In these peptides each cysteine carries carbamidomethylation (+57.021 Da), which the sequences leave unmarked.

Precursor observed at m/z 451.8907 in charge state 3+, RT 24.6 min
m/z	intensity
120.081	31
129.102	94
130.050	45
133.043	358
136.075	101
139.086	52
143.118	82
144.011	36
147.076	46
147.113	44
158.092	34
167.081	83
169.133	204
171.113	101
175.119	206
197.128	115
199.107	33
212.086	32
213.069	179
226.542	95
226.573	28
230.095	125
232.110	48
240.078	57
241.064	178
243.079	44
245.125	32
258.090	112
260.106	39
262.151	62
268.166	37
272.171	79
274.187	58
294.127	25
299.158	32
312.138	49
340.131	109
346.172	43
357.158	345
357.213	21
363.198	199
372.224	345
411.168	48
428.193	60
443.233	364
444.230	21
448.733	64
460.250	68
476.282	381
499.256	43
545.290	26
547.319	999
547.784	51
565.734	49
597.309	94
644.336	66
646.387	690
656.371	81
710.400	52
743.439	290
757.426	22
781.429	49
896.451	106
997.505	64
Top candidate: VCPTN(+0.98)AIHGEVR, almost certain, 99%
Modifications: deamidation on N5; Molecular formula: C56H92N18O19S; Matched intensity: 21%; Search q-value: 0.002; From protein: NADH-quinone oxidoreductase subunit NuoF (CBS1_03035, A0ABX5QRD5); Residues: 560-571; Order not fixed by the main ion series: V1-C2, A6-I7, G9-E10
Matched peaks: 133.043: imm. C(cam) | 158.092: y1-NH3 | 175.119: y1 | 232.110: a2 | 260.106: b2 | 274.187: y2 | 299.158: y5²⁺ | 357.158: b3 | 448.733: y8²⁺ | 460.250: y4 | 499.256: y9²⁺ | 547.784: y10²⁺ | 597.309: y5 | 781.429: y7 | 896.451: y8 | 997.505: y9

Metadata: Organism of origin: Fervidobacterium changbaicum. Recorded for this sample: strain: CBS-1; genome: CP026721. enzyme=trypsin. Analysis was carried out on Orbitrap Exploris 480.